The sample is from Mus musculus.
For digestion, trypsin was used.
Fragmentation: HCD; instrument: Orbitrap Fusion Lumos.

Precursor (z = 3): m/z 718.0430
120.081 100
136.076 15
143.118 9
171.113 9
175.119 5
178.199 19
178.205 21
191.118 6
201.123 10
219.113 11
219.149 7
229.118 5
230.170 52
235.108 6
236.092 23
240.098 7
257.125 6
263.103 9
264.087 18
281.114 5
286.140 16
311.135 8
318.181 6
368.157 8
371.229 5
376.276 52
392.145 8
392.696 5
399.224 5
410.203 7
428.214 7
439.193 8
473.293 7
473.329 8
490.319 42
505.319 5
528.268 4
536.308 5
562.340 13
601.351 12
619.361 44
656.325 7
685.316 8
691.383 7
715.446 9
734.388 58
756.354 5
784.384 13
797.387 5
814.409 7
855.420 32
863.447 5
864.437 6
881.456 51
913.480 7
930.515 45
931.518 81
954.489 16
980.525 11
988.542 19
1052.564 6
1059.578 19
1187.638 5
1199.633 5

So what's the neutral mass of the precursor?
Neutral mass: 2151.107 Da; formula: (m/z − 1.00728) × 3.

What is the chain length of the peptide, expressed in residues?
It contains 17 residues.

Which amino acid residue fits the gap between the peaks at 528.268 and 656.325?
Gap: 128.057 | Match: glutamine (Q) | Residue mass: 128.059

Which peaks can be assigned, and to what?
F immonium 120.081
a2 143.118
b2 171.113
int(FA-CO) 191.118
int(DI-CO) 201.123
int(FA) 219.113
int(DI) 229.118
cleaved tag 230.170
int(FD-CO) 235.108
int(QQ) 257.125
int(FD) 263.103
b3 286.140
int(AVF) 318.181
a4 371.229
y1 376.276
int(FDE) 392.145
b4 399.224
y2-NH3 473.293
y2 490.319
b5 528.268
y3-H2O 601.351
y3 619.361
b6 656.325
y4 734.388
b7 784.384
b8 855.420
y5-H2O 863.447
y5-NH3 864.437
y5 881.456
b9 954.489
y6 980.525

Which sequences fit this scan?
{"VADIEQQAVFAVFDENK(tmt)": "confident"}

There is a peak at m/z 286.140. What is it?
The signal at m/z 286.140 is annotated b3: the first 3 residues (VAD), charge 1+.

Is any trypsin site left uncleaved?
None present.

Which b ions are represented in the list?
b2, b3, b4, b5, b6, b7, b8 and b9.

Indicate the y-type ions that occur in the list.
y1, y2, y3, y4, y5 and y6.